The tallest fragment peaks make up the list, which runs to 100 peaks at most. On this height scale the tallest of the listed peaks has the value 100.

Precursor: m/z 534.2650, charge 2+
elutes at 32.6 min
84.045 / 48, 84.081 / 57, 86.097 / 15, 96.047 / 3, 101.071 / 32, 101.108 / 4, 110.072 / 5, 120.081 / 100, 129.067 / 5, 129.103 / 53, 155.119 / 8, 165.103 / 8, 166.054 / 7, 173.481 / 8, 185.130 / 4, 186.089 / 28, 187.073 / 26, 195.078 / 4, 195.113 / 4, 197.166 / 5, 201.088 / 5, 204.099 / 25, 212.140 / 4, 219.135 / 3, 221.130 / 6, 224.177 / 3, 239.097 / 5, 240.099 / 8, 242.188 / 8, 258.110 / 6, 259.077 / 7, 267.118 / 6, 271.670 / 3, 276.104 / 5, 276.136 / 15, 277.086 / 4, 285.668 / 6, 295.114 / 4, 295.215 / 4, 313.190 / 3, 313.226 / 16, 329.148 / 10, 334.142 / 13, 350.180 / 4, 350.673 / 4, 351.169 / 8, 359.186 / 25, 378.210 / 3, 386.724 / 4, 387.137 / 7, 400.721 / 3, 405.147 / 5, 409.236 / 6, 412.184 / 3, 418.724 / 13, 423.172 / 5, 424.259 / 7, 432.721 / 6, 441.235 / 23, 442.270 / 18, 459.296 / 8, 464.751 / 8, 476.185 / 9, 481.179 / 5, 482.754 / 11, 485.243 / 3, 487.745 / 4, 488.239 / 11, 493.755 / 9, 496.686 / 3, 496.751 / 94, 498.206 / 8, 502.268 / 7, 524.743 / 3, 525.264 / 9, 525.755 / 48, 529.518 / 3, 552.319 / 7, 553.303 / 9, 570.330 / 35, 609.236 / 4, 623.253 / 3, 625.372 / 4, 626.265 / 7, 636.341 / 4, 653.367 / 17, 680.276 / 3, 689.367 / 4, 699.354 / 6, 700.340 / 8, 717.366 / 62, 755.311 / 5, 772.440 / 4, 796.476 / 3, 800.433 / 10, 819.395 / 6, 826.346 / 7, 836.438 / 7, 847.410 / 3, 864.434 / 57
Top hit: KLAEQM(ox)FQG (secure, 99%)
Modified residues: oxidation on M6; Formula: C46H74N12O15S; Mass error: +3.5 ppm; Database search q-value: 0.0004; Protein: Signal peptidase complex subunit 1 (SPCS1, Q9Y6A9)
Peak annotations: 84.045 imm(E-H2O) | 84.081 imm(K-NH3) | 86.097 imm(L/I) | 101.071 imm(Q) | 101.108 a(1) | 120.081 imm(F) | 185.130 int. LA | 186.089 y(2)-H2O | 187.073 y(2)-NH3 | 201.088 int. AE | 204.099 y(2) | 224.177 b(2)-H2O | 240.099 int. EQ-H2O | 242.188 b(2) | 258.110 int. EQ | 267.118 int. M(ox)F-CO | 276.104 int. QM(ox) | 276.136 int. FQ | 285.668 b(5)++ | 295.114 int. M(ox)F | 295.215 b(3)-H2O | 313.226 b(3) | 329.148 int. AEQ | 334.142 y(3)-NH3 | 350.180 b(6)-H2O++ | 350.673 b(6)-NH3++ | 351.169 y(3) | 359.186 b(6)++ | 387.137 int. EQM(ox)-H2O | 405.147 int. EQM(ox) | 423.172 int. QM(ox)F | 424.259 b(4)-H2O | 432.721 b(7)++ | 442.270 b(4) | 476.185 int. AEQM(ox) | 481.179 y(4)-NH3 | 487.745 b(8)-H2O++ | 488.239 b(8)-NH3++ | 496.751 b(8)++ | 498.206 y(4) | 502.268 precursor-CH4SO++ | 525.264 precursor-H2O++ | 525.755 precursor-NH3++ | 552.319 b(5)-H2O | 553.303 b(5)-NH3 | 570.330 b(5) | 609.236 y(5)-NH3 | 626.265 y(5) | 653.367 b(6)-CH4SO | 689.367 a(6) | 699.354 b(6)-H2O | 700.340 b(6)-NH3 | 717.366 b(6) | 755.311 y(6) | 800.433 b(7)-CH4SO | 826.346 y(7) | 836.438 a(7) | 847.410 b(7)-NH3 | 864.434 b(7)

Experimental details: Origin (species): Homo sapiens. The workflow contained no protease digestion step. The mass spectrometer used was Orbitrap Fusion, with HCD as the fragmentation method.